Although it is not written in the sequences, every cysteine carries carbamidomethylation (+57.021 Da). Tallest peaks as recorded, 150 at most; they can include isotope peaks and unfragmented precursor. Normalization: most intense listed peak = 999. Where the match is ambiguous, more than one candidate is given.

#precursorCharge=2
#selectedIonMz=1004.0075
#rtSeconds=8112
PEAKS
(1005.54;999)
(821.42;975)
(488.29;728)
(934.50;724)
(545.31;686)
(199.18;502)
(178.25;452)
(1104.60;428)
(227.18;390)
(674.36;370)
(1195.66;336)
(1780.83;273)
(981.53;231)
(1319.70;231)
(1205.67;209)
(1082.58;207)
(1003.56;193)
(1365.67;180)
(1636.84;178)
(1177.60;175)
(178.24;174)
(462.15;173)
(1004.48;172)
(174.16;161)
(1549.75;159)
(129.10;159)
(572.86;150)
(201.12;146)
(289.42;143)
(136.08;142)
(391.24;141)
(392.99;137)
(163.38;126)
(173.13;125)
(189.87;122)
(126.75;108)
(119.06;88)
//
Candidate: IISGSDDNTVAIFEGPPFK (prob. 99%)
Modifications: none | Elemental formula: C91H139N21O30 | Calculated monoisotopic mass: 2005.9997 Da | Precursor error: +0.4 ppm | Matched intensity: 57% | Backbone bonds with an ion: 11 of 18 | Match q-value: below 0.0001 | Residues the ladder does not order: S3-S5, V10-A11, P17-K19
Identified fragments:
* 821.42 = y7+
* 488.29 = y4+
* 934.50 = y8+
* 545.31 = y5+
* 199.18 = a2+
* 1104.60 = y10+
* 227.18 = b2+
* 674.36 = y6+
* 1780.83 = y17+
* 1319.70 = y12+
* 1205.67 = y11+
* 1549.75 = y14+
* 129.10 = y1-H2O+
* 201.12 = IS internal
* 391.24 = y3+
* 173.13 = IS-CO internal

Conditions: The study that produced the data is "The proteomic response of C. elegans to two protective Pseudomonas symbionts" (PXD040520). The sample under study is from Caenorhabditis elegans. Recorded for this sample: material: whole body; genotype: wild type; treatment: Escherichia coli OP50 (control); time: 12 h post L4 (young adult); medium: peptone-free medium plates. Proteins were subjected to digestion with trypsin. MS2 spectra: HCD, acquired on Orbitrap Fusion Lumos.